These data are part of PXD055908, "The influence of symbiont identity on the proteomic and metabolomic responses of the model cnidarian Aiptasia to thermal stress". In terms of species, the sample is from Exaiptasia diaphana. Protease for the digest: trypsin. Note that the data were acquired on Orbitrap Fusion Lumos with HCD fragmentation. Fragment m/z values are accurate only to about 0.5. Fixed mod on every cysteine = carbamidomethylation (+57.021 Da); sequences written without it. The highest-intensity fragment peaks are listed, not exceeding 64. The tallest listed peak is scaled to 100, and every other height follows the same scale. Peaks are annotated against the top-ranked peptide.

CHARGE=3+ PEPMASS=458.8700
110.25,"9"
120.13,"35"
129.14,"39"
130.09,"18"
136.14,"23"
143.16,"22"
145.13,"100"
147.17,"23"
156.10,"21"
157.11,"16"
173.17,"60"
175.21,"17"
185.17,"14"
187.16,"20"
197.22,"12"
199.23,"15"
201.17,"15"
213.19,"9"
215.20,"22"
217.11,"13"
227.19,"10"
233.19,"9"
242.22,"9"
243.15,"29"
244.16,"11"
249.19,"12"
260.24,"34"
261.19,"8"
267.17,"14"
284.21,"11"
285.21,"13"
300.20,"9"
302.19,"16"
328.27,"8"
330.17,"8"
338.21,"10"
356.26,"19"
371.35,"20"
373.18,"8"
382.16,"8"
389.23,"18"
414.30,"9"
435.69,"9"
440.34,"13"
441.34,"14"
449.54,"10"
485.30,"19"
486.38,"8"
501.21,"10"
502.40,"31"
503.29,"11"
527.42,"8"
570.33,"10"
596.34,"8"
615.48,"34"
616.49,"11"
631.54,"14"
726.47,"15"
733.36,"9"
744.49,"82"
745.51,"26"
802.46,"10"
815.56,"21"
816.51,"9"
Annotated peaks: 156.10 (y1); 285.21 (y2); 570.33 (y5); 733.36 (y6); 435.69 (y7++); 631.54 (y10++); 382.16 (y3-H2O); 243.15 (b2-H2O); 233.19 (a2); 110.25 (imm(H)); 120.13 (imm(F)); 136.14 (imm(Y))
Peptide: IFDEHYLGDEH - probable, 90%
Calculated monoisotopic mass: 1373.5888 Da
Mass error: -0.5 ppm
Intensity explained: 16%
Backbone bonds with an ion: 6 of 10
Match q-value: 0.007
Source protein: Succinate--CoA ligase [ADP/GDP-forming] subunit alpha, mitochondrial (A0A913X3Z6)
Residues: 323-333
Taxon: Exaiptasia diaphana
Stretches of unproven order: F2-E4, L7-D9